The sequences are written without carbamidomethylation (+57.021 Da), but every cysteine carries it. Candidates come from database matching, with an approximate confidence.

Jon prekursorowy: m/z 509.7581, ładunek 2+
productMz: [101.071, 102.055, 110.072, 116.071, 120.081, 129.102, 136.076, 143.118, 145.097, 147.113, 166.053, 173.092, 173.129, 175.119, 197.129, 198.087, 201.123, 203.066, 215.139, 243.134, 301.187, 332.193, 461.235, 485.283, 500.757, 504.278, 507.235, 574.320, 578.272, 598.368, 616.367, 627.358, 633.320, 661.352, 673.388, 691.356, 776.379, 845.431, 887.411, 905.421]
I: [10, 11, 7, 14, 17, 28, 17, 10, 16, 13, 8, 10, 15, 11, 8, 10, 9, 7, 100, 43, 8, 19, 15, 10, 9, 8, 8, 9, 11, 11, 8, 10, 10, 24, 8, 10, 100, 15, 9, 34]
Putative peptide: LQ[Deamidated]DSLENAK 0.99
Chemical formula: C42H71N11O18
Error: +3.7 ppm
Intensity explained: 62%
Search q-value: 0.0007
Protein: Chaperone protein DnaJ (dnaJ, P50025)
Taxon: Legionella pneumophila
Residues whose order the peaks leave open: N7-A8
Explained peaks: y7 776.379; a2 215.139; b2 243.134; y8 905.421; y1-H2O 129.102; y6 661.352; y3 332.193; y4 461.235; y1 147.113; Imm-E 102.055; prec-H2O^2+ 500.757; y5 574.320; y8-H2O 887.411; y2-NH3 201.123; DS internal 203.066

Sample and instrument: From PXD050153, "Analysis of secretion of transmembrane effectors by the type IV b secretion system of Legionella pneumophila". Sample source (organism): Legionella pneumophila. Digestion of the proteins employed trypsin. Fragmentation by HCD; spectra measured on Q Exactive.